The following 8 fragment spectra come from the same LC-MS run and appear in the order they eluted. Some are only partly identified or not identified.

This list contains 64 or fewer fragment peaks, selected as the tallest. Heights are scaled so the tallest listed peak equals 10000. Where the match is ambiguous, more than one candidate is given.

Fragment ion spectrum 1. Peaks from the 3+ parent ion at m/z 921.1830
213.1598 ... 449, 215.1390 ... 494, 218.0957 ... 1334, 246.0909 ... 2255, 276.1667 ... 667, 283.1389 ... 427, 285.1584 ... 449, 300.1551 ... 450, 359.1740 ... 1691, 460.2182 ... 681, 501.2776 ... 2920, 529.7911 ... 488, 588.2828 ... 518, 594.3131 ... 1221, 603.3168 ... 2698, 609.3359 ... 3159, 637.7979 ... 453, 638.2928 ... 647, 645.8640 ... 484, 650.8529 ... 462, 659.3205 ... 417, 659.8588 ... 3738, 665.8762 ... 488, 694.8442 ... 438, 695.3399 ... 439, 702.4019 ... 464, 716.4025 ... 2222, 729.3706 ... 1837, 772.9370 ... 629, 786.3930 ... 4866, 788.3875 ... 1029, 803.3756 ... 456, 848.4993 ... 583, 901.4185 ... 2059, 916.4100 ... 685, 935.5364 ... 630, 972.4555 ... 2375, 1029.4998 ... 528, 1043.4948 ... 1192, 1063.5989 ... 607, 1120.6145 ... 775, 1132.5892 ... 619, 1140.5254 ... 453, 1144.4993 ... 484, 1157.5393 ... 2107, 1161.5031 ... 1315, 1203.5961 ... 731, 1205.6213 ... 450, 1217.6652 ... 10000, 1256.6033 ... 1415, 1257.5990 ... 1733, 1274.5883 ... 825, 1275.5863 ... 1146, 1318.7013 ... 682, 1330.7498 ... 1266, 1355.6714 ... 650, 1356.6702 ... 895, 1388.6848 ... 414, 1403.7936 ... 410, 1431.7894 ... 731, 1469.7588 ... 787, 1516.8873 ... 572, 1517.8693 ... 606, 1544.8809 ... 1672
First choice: QRPLPPAGASTELIIPGGASGAAFLITR (confidence 90%)
Molecular formula: C124H205N35O36; Calculated monoisotopic mass: 2760.5286 Da; Share of listed intensity explained: 45%; Bonds covered: 9 of 27; Source protein: Lytic murein transglycosylase (Pden_1653, A1B2K6); Measured neutral mass: 2760.527 Da
Identified fragments:
215.1390,int(IT)
276.1667,y2
283.1389,int(PGGA)
529.7911,b11-H2O++
594.3131,b12-H2O++
603.3168,b12++
609.3359,y13++
650.8529,b13-H2O++
659.8588,b13++
665.8762,y14++
716.4025,b14++
772.9370,b15++
848.4993,y8
935.5364,y9
1063.5989,y11
1120.6145,y12
1205.6213,b12
1217.6652,y13
1318.7013,b13
1330.7498,y14
1403.7936,a14
1431.7894,b14
1516.8873,a15
1544.8809,b15

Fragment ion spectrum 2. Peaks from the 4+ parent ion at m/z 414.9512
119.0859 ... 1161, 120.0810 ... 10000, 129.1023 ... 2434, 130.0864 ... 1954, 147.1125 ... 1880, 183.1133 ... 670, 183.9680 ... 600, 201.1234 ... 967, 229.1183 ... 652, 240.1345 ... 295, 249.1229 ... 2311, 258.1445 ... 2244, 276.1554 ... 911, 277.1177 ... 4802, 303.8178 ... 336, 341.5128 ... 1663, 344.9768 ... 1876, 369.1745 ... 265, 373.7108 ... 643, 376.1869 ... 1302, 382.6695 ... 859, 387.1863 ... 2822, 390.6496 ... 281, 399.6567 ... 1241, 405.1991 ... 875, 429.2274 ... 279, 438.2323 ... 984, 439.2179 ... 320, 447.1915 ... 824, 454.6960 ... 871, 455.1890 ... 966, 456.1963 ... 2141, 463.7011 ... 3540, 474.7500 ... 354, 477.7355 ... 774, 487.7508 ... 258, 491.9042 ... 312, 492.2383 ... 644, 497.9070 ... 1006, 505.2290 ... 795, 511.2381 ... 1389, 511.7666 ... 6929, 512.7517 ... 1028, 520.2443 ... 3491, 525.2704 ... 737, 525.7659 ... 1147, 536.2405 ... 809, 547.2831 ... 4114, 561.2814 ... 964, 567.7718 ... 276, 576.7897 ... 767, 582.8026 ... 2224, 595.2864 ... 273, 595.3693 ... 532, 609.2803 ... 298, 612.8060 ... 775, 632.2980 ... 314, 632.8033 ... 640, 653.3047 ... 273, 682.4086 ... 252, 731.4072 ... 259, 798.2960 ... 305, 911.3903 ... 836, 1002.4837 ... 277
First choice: not identified
Measured neutral mass: 1655.776 Da

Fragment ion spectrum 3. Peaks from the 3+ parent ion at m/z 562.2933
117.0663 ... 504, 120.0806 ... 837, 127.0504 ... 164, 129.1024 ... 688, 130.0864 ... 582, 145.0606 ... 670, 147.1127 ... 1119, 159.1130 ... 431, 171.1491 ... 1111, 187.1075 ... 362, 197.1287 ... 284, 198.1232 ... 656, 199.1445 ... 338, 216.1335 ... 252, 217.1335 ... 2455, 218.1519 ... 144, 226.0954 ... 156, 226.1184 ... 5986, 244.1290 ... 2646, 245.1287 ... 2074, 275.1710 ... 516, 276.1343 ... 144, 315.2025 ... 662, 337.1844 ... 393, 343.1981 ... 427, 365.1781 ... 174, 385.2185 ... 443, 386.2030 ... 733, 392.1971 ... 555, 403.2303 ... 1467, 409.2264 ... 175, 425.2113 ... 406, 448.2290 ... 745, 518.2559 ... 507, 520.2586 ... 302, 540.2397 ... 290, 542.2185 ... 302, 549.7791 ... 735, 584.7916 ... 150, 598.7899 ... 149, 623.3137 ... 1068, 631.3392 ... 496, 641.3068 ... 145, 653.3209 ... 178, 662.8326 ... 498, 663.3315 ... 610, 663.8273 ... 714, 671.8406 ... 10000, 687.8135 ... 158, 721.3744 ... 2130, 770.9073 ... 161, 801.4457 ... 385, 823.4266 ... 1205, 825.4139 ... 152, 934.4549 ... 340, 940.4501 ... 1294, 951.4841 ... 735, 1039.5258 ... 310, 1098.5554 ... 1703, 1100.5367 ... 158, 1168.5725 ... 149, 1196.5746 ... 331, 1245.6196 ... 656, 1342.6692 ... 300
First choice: GSVVPFFQGLIDQGAK and a sodium ion in place of a proton (+21.982 Da), position not fixed by the fragments (confidence 90%)
Source protein: Polysaccharide biosynthesis protein CapD (Pden_0093, A1AY66); Measured neutral mass: 1683.858 Da
Identified fragments:
117.0663,a2
120.0806,imm F
127.0504,b2-H2O
129.1024,y1-H2O
130.0864,y1-NH3
145.0606,b2
147.1127,y1
159.1130,int(SV-CO)
171.1491,int(VV-CO)
187.1075,int(SV)
197.1287,int(VP)
199.1445,int(VV)
216.1335,a3
217.1335,int(PF-CO)
218.1519,y2
226.1184,b3-H2O
244.1290,b3
245.1287,int(PF)
275.1710,y3
276.1343,int(FQ)
315.2025,a4
343.1981,b4
385.2185,y4-H2O
386.2030,y4-NH3
392.1971,int(PFF)
403.2303,y4
540.2397,y5
549.7791,y10++
623.3137,y11++
653.3209,y6
662.8326,y12-H2O++
663.3315,y12-NH3++
663.8273,y12-NH3++ isotope
671.8406,y12++
721.3744,y13++
770.9073,y14++
823.4266,y8
934.4549,y9-NH3
951.4841,y9
1098.5554,y10
1245.6196,y11
1342.6692,y12

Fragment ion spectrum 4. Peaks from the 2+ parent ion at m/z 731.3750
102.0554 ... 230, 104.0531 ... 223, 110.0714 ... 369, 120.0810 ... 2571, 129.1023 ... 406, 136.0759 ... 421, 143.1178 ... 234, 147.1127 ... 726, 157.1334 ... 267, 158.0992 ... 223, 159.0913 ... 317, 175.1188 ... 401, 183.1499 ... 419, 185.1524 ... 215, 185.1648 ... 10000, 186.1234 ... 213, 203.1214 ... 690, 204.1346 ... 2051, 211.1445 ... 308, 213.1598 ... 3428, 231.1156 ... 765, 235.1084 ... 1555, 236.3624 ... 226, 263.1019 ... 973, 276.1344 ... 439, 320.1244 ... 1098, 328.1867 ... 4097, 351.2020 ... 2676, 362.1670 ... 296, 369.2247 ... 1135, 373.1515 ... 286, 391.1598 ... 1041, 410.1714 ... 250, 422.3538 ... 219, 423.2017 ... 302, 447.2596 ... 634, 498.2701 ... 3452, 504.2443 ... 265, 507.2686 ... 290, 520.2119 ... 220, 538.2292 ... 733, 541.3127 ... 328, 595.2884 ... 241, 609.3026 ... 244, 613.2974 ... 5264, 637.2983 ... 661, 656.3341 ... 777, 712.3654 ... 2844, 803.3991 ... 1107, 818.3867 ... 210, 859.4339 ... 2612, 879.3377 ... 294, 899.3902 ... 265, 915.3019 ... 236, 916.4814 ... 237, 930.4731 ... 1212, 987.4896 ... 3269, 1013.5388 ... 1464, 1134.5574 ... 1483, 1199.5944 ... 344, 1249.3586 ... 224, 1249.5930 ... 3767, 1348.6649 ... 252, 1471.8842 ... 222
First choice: LVDFGAFVN[+0.9840]FFGK (confidence 99%)
Molecular formula: C73H100N14O18; Calculated monoisotopic mass: 1460.7340 Da; Share of listed intensity explained: 78%; Bonds covered: 12 of 12; Source protein: Polyribonucleotide nucleotidyltransferase (pnp, A1B5P9); Measured neutral mass: 1460.735 Da
Identified fragments:
120.0810,imm F
129.1023,y1-H2O
147.1127,y1
185.1648,a2
186.1234,y2-H2O
204.1346,y2
213.1598,b2
235.1084,int(DF-CO)
263.1019,int(DF)
276.1344,int(FGA)
320.1244,int(DFG)
328.1867,b3
351.2020,y3
391.1598,int(DFGA)
410.1714,int(N[+0.9840]FF)
423.2017,int(FGAF)
498.2701,y4
613.2974,y5
712.3654,y6
859.4339,y7
930.4731,y8
987.4896,y9
1134.5574,y10
1249.5930,y11
1348.6649,y12

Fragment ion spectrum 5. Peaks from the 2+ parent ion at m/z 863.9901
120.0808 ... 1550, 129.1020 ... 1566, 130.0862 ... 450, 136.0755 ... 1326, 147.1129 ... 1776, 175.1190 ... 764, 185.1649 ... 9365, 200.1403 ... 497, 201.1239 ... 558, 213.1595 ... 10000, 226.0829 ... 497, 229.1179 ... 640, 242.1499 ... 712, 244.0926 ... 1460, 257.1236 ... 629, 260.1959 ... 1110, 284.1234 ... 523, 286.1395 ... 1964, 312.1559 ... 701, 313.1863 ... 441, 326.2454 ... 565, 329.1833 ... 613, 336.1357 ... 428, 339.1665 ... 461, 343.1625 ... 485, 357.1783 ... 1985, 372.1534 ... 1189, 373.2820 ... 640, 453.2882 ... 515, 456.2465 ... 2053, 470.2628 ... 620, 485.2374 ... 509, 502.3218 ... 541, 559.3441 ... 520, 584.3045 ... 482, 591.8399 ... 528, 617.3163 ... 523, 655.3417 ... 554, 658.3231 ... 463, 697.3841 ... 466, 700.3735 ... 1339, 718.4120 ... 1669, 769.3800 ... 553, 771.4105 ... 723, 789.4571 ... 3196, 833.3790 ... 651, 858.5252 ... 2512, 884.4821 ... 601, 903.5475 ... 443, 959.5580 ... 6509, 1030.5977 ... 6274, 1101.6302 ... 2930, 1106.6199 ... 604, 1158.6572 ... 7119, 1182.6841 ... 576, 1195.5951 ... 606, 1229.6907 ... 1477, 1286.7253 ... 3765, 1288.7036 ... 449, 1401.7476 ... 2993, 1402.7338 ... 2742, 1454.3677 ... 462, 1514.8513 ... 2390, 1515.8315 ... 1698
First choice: IVLN[+0.9840]GAGAAGIACLELLK (confidence 90%)
Source protein: Malate dehydrogenase (Oxaloacetate-decarboxylating) (NADP(+)), Phosphate acetyltransferase (Pden_0848, A1B0B6); Measured neutral mass: 1725.966 Da
Identified fragments:
129.1020,y1-H2O
130.0862,y1-NH3
147.1129,y1
185.1649,a2
201.1239,int(LN[+0.9840]-CO)
213.1595,b2
229.1179,int(LN[+0.9840])
242.1499,int(AGI)
244.0926,int(N[+0.9840]GA)
257.1236,int(GAGA)
260.1959,y2
286.1395,int(LN[+0.9840]G)
313.1863,int(AAGI)
326.2454,b3
357.1783,int(LN[+0.9840]GA)
373.2820,y3
502.3218,y4
697.3841,b8
718.4120,y6
789.4571,y7
959.5580,y9
1030.5977,y10
1101.6302,y11
1158.6572,y12
1229.6907,y13
1286.7253,y14
1401.7476,y15
1514.8513,y16

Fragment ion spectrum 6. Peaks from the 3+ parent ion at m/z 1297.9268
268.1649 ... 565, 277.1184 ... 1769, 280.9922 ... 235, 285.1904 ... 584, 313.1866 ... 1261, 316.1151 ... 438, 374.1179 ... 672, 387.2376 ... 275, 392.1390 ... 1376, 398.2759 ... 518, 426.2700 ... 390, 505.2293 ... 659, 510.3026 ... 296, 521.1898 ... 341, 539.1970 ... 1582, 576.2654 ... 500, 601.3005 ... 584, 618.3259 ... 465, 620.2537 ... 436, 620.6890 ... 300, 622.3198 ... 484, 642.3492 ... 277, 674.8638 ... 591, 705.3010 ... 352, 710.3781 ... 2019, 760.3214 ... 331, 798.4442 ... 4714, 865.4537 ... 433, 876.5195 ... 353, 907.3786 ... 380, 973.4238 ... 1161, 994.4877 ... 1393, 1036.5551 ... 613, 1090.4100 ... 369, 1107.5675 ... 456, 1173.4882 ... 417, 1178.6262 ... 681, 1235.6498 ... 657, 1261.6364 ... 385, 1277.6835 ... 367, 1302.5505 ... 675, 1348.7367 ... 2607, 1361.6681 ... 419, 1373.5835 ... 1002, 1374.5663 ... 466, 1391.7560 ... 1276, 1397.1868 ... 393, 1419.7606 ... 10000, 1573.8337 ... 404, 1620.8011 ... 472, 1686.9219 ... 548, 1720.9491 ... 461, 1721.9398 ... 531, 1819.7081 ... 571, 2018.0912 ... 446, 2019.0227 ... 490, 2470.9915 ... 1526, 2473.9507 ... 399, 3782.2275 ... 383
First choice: AAGLLESRPPGEGLAPGLFGEEGADEAEAMAEDLFEDE as its M+2 isotope (confidence 90%)
Molecular formula: C167H253N41O64S; Calculated monoisotopic mass: 3888.7524 Da; Share of listed intensity explained: 67%; Bonds covered: 11 of 37; Source protein: Condensin subunit ScpB (Pden_1866, A1B369); Measured neutral mass: 3890.759 Da (M+2 peak)
Identified fragments:
268.1649,int(PGL)
277.1184,int(FE)
285.1904,a4
313.1866,b4
316.1151,int(GEE)
374.1179,y3-H2O
398.2759,a5
426.2700,b5
505.2293,int(EDLF)
521.1898,y4-H2O
539.1970,y4
601.3005,int(PGLFGE)
618.3259,b13++
642.3492,b7
674.8638,b14++
710.3781,b15++
798.4442,b8
1178.6262,b12
1235.6498,b13
1348.7367,b14
1391.7560,a15
1419.7606,b15
1573.8337,b17
1686.9219,b18
2470.9915,y23

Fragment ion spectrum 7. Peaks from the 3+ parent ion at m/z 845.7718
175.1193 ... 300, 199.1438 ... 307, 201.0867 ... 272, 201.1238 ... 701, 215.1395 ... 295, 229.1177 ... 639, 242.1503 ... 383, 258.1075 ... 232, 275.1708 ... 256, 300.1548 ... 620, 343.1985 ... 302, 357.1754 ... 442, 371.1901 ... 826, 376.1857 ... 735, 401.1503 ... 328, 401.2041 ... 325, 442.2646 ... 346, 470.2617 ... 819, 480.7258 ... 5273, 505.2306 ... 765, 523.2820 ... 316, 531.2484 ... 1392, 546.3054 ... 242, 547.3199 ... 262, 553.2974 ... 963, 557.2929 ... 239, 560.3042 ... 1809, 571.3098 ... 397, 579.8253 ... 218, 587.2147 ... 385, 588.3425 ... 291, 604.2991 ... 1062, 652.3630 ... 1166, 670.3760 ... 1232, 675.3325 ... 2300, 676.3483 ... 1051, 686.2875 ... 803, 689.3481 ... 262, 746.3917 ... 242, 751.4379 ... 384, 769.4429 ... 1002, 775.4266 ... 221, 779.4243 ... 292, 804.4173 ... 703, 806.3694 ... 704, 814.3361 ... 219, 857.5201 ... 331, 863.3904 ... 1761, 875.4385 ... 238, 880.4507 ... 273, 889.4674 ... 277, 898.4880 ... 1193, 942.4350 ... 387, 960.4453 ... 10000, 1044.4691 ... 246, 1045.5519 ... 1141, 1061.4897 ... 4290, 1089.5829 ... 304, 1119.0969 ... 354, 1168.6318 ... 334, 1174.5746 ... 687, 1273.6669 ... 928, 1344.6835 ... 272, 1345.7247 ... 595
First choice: LGAEVTVVEFLDAITP[+15.9949]GMDGEVQK as its M+1 isotope (confidence 90%)
Molecular formula: C111H180N26O39S; Calculated monoisotopic mass: 2533.2622 Da; Share of listed intensity explained: 38%; Bonds covered: 15 of 23; Source protein: Dihydrolipoyl dehydrogenase (Pden_0551, A1AZG9); Measured neutral mass: 2534.294 Da (M+1 peak)
Identified fragments:
242.1503,b3
258.1075,int(GAE)
275.1708,y2
300.1548,int(AEV)
343.1985,a4
357.1754,int(EVQ)
371.1901,b4
376.1857,int(VEF)
401.2041,int(AEVT)
442.2646,a5
470.2617,b5
505.2306,int(EFLD)
553.2974,b6-H2O
560.3042,y5
571.3098,b6
652.3630,b7-H2O
670.3760,b7
675.3325,y6
751.4379,b8-H2O
769.4429,b8
806.3694,y7
863.3904,y8
898.4880,b9
1045.5519,b10
1273.6669,b12
1344.6835,b13

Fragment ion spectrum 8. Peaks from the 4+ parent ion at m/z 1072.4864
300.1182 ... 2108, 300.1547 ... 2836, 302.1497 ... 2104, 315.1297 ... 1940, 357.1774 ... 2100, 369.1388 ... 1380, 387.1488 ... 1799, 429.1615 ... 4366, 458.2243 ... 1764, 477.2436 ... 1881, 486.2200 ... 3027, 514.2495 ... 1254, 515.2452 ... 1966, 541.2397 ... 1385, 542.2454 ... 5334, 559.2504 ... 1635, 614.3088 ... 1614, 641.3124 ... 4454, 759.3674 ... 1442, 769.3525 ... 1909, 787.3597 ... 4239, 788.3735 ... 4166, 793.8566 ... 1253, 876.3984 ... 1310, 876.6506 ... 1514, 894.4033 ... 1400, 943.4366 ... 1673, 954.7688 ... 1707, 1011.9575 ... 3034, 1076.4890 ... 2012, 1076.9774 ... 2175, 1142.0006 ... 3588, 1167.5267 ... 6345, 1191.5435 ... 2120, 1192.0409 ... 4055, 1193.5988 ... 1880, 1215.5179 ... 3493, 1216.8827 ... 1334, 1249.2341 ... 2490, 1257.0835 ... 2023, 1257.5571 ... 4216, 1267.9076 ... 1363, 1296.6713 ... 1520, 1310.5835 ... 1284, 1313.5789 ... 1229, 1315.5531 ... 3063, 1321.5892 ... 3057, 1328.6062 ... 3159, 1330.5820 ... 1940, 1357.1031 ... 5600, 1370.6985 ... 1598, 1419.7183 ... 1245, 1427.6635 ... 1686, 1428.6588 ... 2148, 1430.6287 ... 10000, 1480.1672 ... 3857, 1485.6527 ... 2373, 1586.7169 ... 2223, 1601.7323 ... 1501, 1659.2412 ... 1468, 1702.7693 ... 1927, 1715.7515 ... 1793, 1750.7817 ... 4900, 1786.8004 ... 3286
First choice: unknown
Measured neutral mass: 4285.916 Da

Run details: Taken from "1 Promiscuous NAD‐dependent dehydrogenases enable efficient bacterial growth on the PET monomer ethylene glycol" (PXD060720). Taxonomy: Paracoccus denitrificans SD1. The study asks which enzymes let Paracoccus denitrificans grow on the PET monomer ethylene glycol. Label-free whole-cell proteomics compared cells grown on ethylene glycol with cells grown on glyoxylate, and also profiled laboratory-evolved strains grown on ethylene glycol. Cell pellets lysed in detergent with heat and sonication, reduced (TCEP), alkylated (iodoacetamide), SP3 cleanup and tryptic digest, C18 desalting; nanoLC C18 reversed-phase, Orbitrap, data-independent acquisition. The enzyme used for digestion was trypsin. Peptides were fragmented with HCD and the spectra were recorded on Orbitrap Exploris 480.